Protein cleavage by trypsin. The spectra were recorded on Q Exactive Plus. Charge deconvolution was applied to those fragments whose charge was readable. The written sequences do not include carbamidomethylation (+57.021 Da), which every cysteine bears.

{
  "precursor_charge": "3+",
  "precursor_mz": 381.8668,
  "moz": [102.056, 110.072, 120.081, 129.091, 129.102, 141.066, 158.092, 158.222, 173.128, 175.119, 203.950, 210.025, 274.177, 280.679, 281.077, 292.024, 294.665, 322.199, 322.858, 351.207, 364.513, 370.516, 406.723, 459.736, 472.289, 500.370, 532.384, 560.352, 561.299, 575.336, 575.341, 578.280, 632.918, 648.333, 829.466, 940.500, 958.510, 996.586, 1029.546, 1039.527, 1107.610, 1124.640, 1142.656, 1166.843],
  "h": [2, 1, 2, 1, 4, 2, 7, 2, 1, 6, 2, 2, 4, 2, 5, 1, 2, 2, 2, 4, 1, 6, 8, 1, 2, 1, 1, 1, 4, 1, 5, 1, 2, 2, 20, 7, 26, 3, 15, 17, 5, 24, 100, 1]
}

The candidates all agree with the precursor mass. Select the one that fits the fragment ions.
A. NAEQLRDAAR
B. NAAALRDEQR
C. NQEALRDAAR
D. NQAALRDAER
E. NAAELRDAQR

Best fit: A
Matched b and y ions: 6 for A, 3 for B, 4 for C, 2 for D and 3 for E.

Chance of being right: 0.99
Annotation: 958.510 -> y8 | 829.466 -> y7 | 1029.546 -> y9 | 406.723 -> y7-NH3^2 | 158.092 -> a2 | 940.500 -> y8-H2O | 175.119 -> y1 | 351.207 -> y6^2 | 102.056 -> E immonium | 294.665 -> y5^2